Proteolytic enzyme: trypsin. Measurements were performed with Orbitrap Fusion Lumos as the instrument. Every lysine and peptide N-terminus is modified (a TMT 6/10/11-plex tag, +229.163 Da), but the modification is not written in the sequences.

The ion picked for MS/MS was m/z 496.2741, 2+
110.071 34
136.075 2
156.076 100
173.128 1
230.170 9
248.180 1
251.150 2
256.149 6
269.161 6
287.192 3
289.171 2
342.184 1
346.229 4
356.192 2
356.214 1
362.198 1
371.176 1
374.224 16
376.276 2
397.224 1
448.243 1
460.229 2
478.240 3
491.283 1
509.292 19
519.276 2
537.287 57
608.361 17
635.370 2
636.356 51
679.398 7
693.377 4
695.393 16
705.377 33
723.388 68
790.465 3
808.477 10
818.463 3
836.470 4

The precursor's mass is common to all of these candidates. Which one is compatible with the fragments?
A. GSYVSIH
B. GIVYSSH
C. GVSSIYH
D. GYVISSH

Candidate A. A count of matched b and y ions gives 9 for A, 3 for B, 3 for C and 3 for D.

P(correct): 95%
What each peak is: 156.076 [y1], 723.388 [b5], 537.287 [b3], 636.356 [b4], 110.071 [imm. H], 705.377 [b5-18], 509.292 [a3], 608.361 [a4], 695.393 [a5], 374.224 [b2], 808.477 [a6], 230.170 [cleaved tag], 269.161 [y2], 836.470 [b6], 346.229 [a2], 287.192 [b1], 818.463 [b6-18], 356.192 [y3], 519.276 [b3-18], 251.150 [y2-18], 136.075 [imm. Y], 356.214 [b2-18]